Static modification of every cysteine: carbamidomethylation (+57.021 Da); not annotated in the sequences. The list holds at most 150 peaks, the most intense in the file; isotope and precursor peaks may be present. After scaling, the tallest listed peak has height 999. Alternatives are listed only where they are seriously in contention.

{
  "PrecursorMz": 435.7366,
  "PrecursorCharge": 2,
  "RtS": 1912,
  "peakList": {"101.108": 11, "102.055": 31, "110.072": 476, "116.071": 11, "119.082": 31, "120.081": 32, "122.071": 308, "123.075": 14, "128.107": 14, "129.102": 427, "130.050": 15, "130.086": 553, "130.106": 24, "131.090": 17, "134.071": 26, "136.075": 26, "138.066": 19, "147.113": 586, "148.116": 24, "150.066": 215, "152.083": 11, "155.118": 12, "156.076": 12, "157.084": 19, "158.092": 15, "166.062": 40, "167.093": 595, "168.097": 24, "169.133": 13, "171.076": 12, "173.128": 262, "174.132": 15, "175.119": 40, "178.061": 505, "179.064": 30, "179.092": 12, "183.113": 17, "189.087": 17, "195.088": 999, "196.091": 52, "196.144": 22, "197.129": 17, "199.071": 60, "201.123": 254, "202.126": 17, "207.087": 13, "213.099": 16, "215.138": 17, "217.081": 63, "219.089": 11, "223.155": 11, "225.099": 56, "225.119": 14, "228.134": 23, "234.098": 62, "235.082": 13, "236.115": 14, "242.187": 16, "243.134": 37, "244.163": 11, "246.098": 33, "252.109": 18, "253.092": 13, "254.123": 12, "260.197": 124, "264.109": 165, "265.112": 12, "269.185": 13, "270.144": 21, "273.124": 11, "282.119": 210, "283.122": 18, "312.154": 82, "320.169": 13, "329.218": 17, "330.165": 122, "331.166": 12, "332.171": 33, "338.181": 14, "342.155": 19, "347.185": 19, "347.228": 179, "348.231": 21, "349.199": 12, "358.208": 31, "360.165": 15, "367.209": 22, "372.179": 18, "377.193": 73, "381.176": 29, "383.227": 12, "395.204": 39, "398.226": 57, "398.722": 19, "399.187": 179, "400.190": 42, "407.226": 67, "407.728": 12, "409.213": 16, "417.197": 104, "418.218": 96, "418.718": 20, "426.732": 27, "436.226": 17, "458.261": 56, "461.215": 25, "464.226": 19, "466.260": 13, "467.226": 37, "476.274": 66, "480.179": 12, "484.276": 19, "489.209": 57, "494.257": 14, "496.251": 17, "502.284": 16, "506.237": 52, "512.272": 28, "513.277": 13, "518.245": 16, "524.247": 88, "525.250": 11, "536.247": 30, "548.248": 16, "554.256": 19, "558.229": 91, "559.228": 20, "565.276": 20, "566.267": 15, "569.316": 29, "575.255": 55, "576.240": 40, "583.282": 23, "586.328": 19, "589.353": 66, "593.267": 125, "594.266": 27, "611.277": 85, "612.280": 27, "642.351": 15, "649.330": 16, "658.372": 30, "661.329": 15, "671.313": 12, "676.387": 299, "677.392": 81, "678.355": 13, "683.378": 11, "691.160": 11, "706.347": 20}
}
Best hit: GHSLESIK - secure, 99%
Formula: C37H63N11O13
Calculated mass: 869.4607 Da
Backbone bonds with an ion: 7 of 7
Source protein: Phosphoribulokinase, chloroplastic (At1g32060, P25697)
Interpreted peaks:
imm. K 101.108
imm. E 102.055
imm. H 110.072
y1-H2O 129.102
y1-NH3 130.086
y1-H2O isotope 130.106
y1-NH3 isotope 131.090
y1 147.113
y1 isotope 148.116
a2 167.093
a2 isotope 168.097
internal SL-CO 173.128
internal SL-CO isotope 174.132
internal SL-H2O 183.113
internal ES-CO 189.087
b2 195.088
b2 isotope 196.091
internal ES-H2O 199.071
internal SL 201.123
internal SL isotope 202.126
internal HS-H2O 207.087
internal LE-CO 215.138
internal ES 217.081
internal HS 225.099
y2-H2O 242.187
internal LE 243.134
a3 254.123
y2 260.197
b3-H2O 264.109
b3-H2O isotope 265.112
b3 282.119
b3 isotope 283.122
internal SLE-H2O 312.154
internal HSL-H2O 320.169
y3-H2O 329.218
internal SLE 330.165
internal SLE isotope 331.166
internal HSL 338.181
y3 347.228
y3 isotope 348.231
a4 367.209
b4-H2O 377.193
b4 395.204
y7-H2O 2+ 398.226
y7 2+ 407.226
y7 2+ isotope 407.728
internal SLES 417.197
precursor-H2O 2+ 426.732
y4-H2O 458.261
internal HSLE 467.226
y4 476.274
a5 496.251
b5-H2O 506.237
b5 524.247
b5 isotope 525.250
a6 583.282
y5 589.353
b6-H2O 593.267
b6-H2O isotope 594.266
b6 611.277
b6 isotope 612.280
y6-H2O 658.372
y6 676.387
y6 isotope 677.392
b7-H2O 706.347

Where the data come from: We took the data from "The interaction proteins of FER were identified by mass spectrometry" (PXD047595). The biological material was derived from Arabidopsis thaliana. Proteins were cut into peptides with trypsin. Instrument = Q Exactive Plus; fragmentation = HCD.